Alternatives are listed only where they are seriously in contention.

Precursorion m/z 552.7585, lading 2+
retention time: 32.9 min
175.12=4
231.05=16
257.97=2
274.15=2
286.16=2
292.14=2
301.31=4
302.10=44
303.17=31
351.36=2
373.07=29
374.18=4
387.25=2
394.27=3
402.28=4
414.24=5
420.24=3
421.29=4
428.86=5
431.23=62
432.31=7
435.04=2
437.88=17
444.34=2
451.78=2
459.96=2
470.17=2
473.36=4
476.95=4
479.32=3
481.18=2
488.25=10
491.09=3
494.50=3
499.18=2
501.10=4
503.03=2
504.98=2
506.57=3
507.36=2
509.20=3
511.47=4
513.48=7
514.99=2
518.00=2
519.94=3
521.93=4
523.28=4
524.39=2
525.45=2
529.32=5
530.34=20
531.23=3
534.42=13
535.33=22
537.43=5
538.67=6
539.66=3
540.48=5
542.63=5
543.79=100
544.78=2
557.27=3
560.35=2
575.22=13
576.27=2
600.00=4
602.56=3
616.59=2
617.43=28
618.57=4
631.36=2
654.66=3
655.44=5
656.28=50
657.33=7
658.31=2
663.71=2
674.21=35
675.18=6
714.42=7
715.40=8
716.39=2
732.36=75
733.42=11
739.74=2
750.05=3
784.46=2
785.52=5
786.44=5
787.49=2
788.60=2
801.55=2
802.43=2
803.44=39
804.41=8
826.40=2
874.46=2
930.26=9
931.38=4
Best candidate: (fo)-MAAADSVQQR (good)
Modified residues: formylation on the N-terminus
Elemental formula: C43H73N15O17S
Share of listed intensity explained: 70%
Cleavages seen: 7 of 9
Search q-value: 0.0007
Stretches of unproven order: M1-A2
Interpreted peaks: 175.12 is y1 | 231.05 is b2 | 274.15 is a3 | 286.16 is y2-NH3 | 302.10 is b3 | 373.07 is b4 | 374.18 is b4 isotope | 414.24 is y3-NH3 | 431.23 is y3 | 432.31 is y3 isotope | 437.88 is y8++ | 470.17 is b5-H2O | 488.25 is b5 | 530.34 is y4 | 531.23 is y4 isotope | 543.79 is p-H2O++ | 557.27 is b6-H2O | 575.22 is b6 | 576.27 is b6 isotope | 617.43 is y5 | 618.57 is y5 isotope | 656.28 is b7-H2O | 657.33 is b7-H2O isotope | 674.21 is b7 | 675.18 is b7 isotope | 714.42 is y6-H2O | 732.36 is y6 | 733.42 is y6 isotope | 803.44 is y7 | 804.41 is y7 isotope | 874.46 is y8 | 930.26 is b9 | 931.38 is b9 isotope

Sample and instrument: The biological material was derived from Homo sapiens. Experimental condition: strain: JVM-3; material: cells; treatment: Siglec-7(R124A)-Fc binding-deficient control bait; extract: streptavidin pull-down of proximity-biotinylated proteins. Protein digestion was performed with trypsin. Acquired on LTQ Orbitrap Elite with CID. Fragment tolerance: 0.5 m/z.